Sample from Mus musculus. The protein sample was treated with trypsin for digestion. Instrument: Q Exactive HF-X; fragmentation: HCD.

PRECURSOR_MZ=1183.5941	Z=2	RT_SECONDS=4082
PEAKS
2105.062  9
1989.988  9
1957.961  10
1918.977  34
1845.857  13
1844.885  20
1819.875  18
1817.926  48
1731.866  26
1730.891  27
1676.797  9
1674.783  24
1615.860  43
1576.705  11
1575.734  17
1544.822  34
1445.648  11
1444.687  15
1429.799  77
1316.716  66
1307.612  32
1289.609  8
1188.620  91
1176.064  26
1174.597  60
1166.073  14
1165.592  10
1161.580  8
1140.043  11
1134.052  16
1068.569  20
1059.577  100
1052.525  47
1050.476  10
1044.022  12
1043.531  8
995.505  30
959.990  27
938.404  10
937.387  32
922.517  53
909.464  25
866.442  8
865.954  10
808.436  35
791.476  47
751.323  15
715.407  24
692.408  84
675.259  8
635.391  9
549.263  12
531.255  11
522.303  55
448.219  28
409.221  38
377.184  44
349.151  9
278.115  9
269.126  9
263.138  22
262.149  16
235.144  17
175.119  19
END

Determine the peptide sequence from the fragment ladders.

Precursor m/z 1183.5941 at 2+ works out to 2365.174 Da neutral mass.

y-ion series, C-terminus onward, starting at 19.018 (water plus a proton):
y1 175.119: +156.101 = R
y2 262.149: +87.030 = S
y3 409.221: +147.072 = F
y4 522.303: +113.082 = L/I
y5 635.391: +113.088 = L/I
y6 692.408: +57.017 = G
y7 791.476: +99.068 = V
y8 922.517: +131.041 = M
y9 1059.577: +137.060 = H
y10 1188.620: +129.043 = E
y11 1316.716: +128.096 = K
y12 1429.799: +113.083 = L/I
y13 1544.822: +115.023 = D
y14 1615.860: +71.038 = A
y15 1730.891: +115.031 = D
y16 1817.926: +87.035 = S
y17 1918.977: +101.051 = T
MH+ minus the last y ion: 447.20 = a gap that this step does not resolve

b ladder from the N-terminus, baseline proton = 1.007:
b2 263.138: +262.131 = possibly V + Y
b3 377.184: +114.046 = N
b4 448.219: +71.035 = A
b5 549.263: +101.044 = T
b7 751.323: +202.060 = possibly A + M, or C + V, or D + S
b? 937.387: +186.064 = possibly W, or A + D, or E + G
b? 1050.476: +113.089 = L/I
b? 1307.612: +257.136 = possibly A + W, or E + K, or R + T
b? 1444.687: +137.075 = H
b? 1674.783: +230.096 = possibly E + T, or M + V
b? 1844.885: +170.102 = possibly A + V, or G + L/I
b? 1957.961: +113.076 = L/I
Subtract the last b ion from the whole peptide (MH+, less water): 390.21 = a gap that this step does not resolve

Reading, N- to C-terminus: [262.131]NATSDADLKEHMVGLLFSR (unresolved stretches are given as masses). Leu and Ile weigh the same, so both are written L.

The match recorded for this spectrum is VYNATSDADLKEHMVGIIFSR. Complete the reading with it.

The gap of 262.131 is VY, calculated 262.132.
Calculated mass 2365.174 Da; observed 2365.174 Da.

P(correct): 0.99
Assigned peaks:
- y1+, 175.12
- a2+, 235.14
- y2+, 262.15
- b2+, 263.14
- internal YN, 278.12
- internal YNA, 349.15
- b3+, 377.18
- y3+, 409.22
- b4+, 448.22
- y4+, 522.30
- b5-H2O+, 531.26
- b5+, 549.26
- y5+, 635.39
- y6+, 692.41
- y12++, 715.41
- b7+, 751.32
- y7+, 791.48
- y14++, 808.44
- y15++, 865.95
- y16++, 909.46
- y8+, 922.52
- b9+, 937.39
- y17++, 959.99
- y18++, 995.51
- y19-H2O++, 1043.53
- b19-H2O++, 1044.02
- b10+, 1050.48
- y19++, 1052.53
- y9+, 1059.58
- y20++, 1134.05
- prec-H2O++, 1174.60
- y10+, 1188.62
- b12-H2O+, 1289.61
- b12+, 1307.61
- y11+, 1316.72
- y12+, 1429.80
- b13+, 1444.69
- y13+, 1544.82
- y14+, 1615.86
- b15+, 1674.78
- y15+, 1730.89
- y16+, 1817.93
- b17+, 1844.89
- y17+, 1918.98
- b18+, 1957.96
- y18+, 1989.99
- b19+, 2105.06